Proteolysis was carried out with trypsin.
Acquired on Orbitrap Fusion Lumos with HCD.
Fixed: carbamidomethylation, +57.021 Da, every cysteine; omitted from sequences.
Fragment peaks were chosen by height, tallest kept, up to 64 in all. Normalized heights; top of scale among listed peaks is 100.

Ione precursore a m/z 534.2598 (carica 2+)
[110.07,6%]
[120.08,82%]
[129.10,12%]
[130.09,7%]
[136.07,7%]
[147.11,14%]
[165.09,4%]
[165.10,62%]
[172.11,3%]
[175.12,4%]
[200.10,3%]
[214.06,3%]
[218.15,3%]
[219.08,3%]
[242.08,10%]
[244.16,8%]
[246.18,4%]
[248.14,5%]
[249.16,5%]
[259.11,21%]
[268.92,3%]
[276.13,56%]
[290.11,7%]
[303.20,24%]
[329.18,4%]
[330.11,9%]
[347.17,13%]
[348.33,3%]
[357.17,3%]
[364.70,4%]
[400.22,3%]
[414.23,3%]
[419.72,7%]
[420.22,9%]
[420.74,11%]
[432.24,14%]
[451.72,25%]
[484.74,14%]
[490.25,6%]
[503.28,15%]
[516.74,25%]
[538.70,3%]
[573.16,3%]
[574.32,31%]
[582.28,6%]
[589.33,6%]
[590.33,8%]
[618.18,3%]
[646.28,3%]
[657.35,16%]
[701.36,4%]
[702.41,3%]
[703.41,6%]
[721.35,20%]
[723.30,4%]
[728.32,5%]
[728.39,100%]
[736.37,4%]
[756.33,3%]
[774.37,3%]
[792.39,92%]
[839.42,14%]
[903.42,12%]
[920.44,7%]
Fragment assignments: y(8)-64 728.39, y(8) 792.39, imm F 120.08, b(2) 276.13, y(6) 574.32, y(9)-18^2+ 451.72, y(3) 303.20, b(2)-17 259.11, y(7) 721.35, y(7)-64 657.35, y(5) 503.28, y(4) 432.24, y(1) 147.11, b(3) 347.17, y(9)-17 903.42, y(1)-18 129.10, y(1)-17 130.09, y(9) 920.44, int AM(ox)A 290.11, a(2) 248.14, y(2) 246.18, int AEGV 357.17, y(4)-18 414.23, int AM(ox) 219.08, y(8)-18 774.37, int QA-28 172.11, int QA 200.10
Peptide call: FQAM(ox)AAEGVK [confident, 99%]
Modifications: oxidation on M4
Error: -6.3 ppm
Matched intensity: 68%
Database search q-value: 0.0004